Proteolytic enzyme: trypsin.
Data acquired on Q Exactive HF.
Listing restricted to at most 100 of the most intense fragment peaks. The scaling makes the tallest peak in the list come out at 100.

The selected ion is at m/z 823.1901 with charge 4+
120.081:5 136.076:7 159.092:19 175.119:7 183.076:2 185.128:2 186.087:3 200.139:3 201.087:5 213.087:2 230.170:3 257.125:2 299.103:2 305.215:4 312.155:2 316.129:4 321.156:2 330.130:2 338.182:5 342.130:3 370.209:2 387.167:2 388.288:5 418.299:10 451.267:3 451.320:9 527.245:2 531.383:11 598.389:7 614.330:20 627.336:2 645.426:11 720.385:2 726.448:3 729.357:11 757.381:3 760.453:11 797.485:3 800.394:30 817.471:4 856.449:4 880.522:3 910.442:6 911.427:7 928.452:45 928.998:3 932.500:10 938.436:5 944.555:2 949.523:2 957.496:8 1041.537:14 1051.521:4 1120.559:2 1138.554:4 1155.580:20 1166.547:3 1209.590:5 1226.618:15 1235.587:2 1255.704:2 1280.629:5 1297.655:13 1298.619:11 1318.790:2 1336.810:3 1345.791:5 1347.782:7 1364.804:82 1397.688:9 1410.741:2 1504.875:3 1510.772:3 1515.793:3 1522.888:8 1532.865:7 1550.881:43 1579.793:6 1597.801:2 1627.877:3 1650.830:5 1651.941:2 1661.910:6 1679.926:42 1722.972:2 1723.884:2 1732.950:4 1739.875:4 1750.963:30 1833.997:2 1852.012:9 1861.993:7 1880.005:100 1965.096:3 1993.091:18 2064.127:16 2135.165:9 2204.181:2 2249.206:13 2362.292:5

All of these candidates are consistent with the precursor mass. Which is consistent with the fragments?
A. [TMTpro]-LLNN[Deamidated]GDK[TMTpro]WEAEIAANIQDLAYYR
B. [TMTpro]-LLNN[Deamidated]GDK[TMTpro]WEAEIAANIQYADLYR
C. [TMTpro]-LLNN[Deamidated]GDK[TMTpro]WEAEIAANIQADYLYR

The answer is [TMTpro]-LLNN[Deamidated]GDK[TMTpro]WEAEIAANIQADYLYR, option C.

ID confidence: almost certain, 99%
Annotation: 175.12 is y1 +R, 338.18 is y2 +Y, 451.27 is y3 +L, 614.33 is y4 +Y, 729.36 is y5 +D, 800.39 is y6 +A, 928.45 is y7 +Q, 1041.54 is y8 +I, 1155.58 is y9 +N, 1226.62 is y10 +A, 1297.66 is y11 +A, 1410.74 is y12 +I, 1739.88 is y15 +EAE, 418.30 is b1 +[TMTpro]-L, 531.38 is b2 +L, 645.43 is b3 +N, 760.45 is b4 +N[Deamidated], 817.47 is b5 +G, 932.50 is b6 +D, 1364.80 is b7 +K[TMTpro], 1550.88 is b8 +W, 1679.93 is b9 +E, 1750.96 is b10 +A, 1880.01 is b11 +E, 1993.09 is b12 +I, 2064.13 is b13 +A, 2135.17 is b14 +A, 2249.21 is b15 +N, 2362.29 is b16 +I, 321.16 is y2-NH3, 910.44 is y7-H2O, 911.43 is y7-NH3, 1138.55 is y9-NH3, 1209.59 is y10-NH3, 1280.63 is y11-NH3, 1347.78 is b7-NH3, 1532.87 is b8-H2O, 1661.91 is b9-H2O, 1732.95 is b10-H2O, 1861.99 is b11-H2O, 1336.81 is a7, 1522.89 is a8, 1651.94 is a9, 1722.97 is a10, 1852.01 is a11, 1965.10 is a12, 183.08 is int EA-H2O, 185.13 is int IA, 186.09 is int AN, 201.09 is int EA, 257.13 is int AAN, 316.13 is int WE, 330.13 is int EAE, 370.21 is int IAAN, 387.17 is int WEA, 720.39 is int N[Deamidated]GDK[TMTpro], 136.08 is immonium Y, 159.09 is immonium W, 305.22 is whole tag